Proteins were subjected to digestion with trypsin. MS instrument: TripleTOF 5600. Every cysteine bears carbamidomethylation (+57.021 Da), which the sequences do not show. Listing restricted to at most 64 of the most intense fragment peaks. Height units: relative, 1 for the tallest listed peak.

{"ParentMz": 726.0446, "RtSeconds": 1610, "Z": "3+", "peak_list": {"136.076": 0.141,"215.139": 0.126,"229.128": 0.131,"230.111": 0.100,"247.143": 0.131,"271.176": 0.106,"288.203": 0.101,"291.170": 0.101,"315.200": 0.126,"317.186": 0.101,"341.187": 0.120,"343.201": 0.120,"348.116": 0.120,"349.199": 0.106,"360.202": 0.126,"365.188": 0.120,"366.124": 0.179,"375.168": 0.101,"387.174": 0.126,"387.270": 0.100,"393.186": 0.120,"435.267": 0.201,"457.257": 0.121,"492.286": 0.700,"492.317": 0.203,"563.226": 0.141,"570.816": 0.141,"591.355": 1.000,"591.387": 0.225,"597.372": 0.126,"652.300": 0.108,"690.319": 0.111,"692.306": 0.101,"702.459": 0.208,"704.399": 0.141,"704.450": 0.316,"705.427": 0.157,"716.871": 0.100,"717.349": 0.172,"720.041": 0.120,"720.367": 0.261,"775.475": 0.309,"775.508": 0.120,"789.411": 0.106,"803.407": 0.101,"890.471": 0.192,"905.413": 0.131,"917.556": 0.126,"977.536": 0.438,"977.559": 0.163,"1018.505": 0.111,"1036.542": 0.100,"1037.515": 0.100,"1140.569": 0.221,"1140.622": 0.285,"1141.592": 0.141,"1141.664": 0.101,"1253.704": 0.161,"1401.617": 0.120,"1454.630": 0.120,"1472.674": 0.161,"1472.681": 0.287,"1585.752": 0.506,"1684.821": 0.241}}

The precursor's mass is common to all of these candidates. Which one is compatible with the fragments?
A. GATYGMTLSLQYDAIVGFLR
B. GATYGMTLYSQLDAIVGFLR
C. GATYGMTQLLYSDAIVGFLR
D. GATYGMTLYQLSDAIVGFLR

C
Ion matches (b and y): 12 for A, 12 for B, 17 for C and 13 for D.

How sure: probable
Assigned peaks:
136.076,Y immonium
230.111,b3
271.176,y2-NH3
288.203,y2
343.201,internal TQL
348.116,internal YSD-H2O
366.124,internal YSD
375.168,b4-H2O
393.186,b4
435.267,y3
492.286,y4
563.226,b6-H2O
570.816,y10^2+
591.355,y5
704.450,y6
720.041,parent-H2O^3+
720.367,parent-NH3^3+
775.475,y7
789.411,y14-H2O^2+
905.413,b9-H2O
977.536,y9
1018.505,b10-H2O
1036.542,b10
1140.622,y10
1253.704,y11
1401.617,b13
1454.630,b14-H2O
1472.674,b14
1585.752,b15
1684.821,b16